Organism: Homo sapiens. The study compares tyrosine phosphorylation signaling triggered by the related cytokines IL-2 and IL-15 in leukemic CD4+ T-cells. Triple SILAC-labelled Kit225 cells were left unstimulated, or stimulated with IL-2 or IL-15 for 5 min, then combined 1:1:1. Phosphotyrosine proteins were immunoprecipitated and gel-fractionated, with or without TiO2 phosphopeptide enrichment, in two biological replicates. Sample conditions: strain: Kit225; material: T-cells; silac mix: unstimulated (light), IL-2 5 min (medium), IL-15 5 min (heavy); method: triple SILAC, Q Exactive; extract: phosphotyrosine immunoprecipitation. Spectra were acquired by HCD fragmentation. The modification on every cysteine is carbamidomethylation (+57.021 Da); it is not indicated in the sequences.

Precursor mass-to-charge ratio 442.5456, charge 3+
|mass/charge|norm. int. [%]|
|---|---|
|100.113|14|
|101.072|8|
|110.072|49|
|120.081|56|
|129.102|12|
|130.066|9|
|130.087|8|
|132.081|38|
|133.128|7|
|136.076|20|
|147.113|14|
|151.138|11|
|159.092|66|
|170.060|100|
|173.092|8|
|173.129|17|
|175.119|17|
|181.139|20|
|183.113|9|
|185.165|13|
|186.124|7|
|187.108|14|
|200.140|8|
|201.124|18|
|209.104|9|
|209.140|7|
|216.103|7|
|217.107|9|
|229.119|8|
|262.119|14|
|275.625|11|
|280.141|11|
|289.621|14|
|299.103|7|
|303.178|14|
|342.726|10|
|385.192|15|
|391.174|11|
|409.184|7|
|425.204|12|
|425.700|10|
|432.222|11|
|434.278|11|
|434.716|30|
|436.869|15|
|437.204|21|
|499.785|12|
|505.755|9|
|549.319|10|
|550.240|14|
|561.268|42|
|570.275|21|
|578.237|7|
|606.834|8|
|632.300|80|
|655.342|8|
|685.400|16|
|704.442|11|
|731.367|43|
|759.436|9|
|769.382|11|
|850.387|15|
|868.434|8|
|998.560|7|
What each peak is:
175.119  y1
303.178  y2
432.222  y3
561.268  y4
632.300  y5
731.367  y6
868.434  y7
434.716  y7++
505.755  y9++
570.275  y10++
436.869  precursor-NH3+++
280.141  internal AAH
409.184  internal EAAH
101.072  imm(Q)
110.072  imm(H)
159.092  imm(W)
437.204  precursor-NH3+++ iso1
Interpretation: WEAAHVAEQ(deam)QR
Confidence: probable
Alternative assignments: WEAAHVAEQQ(deam)R [outside chance]
Modifications: deamidation on Q9; Explained intensity: 40%